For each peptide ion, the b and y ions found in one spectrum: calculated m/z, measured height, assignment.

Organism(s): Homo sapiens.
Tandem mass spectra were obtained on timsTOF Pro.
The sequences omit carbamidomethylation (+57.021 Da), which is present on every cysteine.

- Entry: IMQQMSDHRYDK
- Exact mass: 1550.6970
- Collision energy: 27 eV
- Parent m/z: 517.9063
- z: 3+
#M/Z	Intensity	Annotation
373.190	63	b3
417.199	91	y6 2+
425.203	52	y3
526.235	100	y8 2+
581.304	61	y4
590.264	13	y9 2+
645.790	81	b10 2+
654.294	41	y10 2+
718.363	77	y5
719.814	52	y11 2+
833.390	63	y6
920.422	48	y7
1179.521	75	y9

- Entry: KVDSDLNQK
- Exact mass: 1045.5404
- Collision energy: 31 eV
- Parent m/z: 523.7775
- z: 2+
#M/Z	Intensity	Annotation
343.198	65	b3
389.214	67	y3
502.298	79	y4
545.257	75	b5
617.325	16	y5
658.341	67	b6
704.357	16	y6
772.384	100	b7
819.384	32	y7
918.453	86	y8

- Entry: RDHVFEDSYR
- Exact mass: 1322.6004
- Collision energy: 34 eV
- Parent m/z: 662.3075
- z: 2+
#M/Z	Intensity	Annotation
272.135	58	b2
338.182	41	y2
409.194	100	b3
425.214	85	y3
508.263	32	b4
540.241	16	y4
655.331	97	b5
669.284	17	y5
784.374	38	b6
816.352	54	y6
899.401	52	b7
915.421	91	y7
1052.480	38	y8
1167.506	16	y9

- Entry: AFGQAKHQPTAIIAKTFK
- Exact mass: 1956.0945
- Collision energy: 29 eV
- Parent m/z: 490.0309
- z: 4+
#M/Z	Intensity	Annotation
276.134	41	b3
294.181	80	y2
354.226	27	y6 2+
395.229	55	y3
404.193	69	b4
523.324	45	y4
545.337	88	y10 2+
569.294	100	b11 2+
594.361	48	y5
603.325	24	b6
609.366	11	y11 2+
707.445	93	y6
777.462	66	y14 2+
820.529	51	y7
868.442	62	b8
891.566	25	y8
943.536	11	y17 2+
1066.543	11	b10

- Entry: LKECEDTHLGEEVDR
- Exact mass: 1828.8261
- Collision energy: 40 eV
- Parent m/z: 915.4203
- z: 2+
#M/Z	Intensity	Annotation
290.146	53	y2
371.229	51	b3
518.257	100	y4
647.299	43	y5
660.302	51	b5
704.321	94	y6
775.329	53	b6
817.405	75	y7
954.464	22	y8
1170.539	24	y10

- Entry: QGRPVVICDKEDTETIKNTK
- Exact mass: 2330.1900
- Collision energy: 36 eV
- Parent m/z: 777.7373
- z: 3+
#M/Z	Intensity	Annotation
248.160	68	y2
342.188	38	b3
490.298	31	y4
538.310	86	b5
637.378	58	b6
641.832	57	b11 2+
653.846	100	y11 2+
699.346	84	b12 2+
704.430	30	y6
711.360	71	y12 2+
750.462	100	b7
791.375	81	y13 2+
833.473	16	y7
864.915	48	b15 2+
910.493	18	b8
921.457	87	b16 2+
934.520	57	y8
1025.520	70	b9
1282.657	34	b11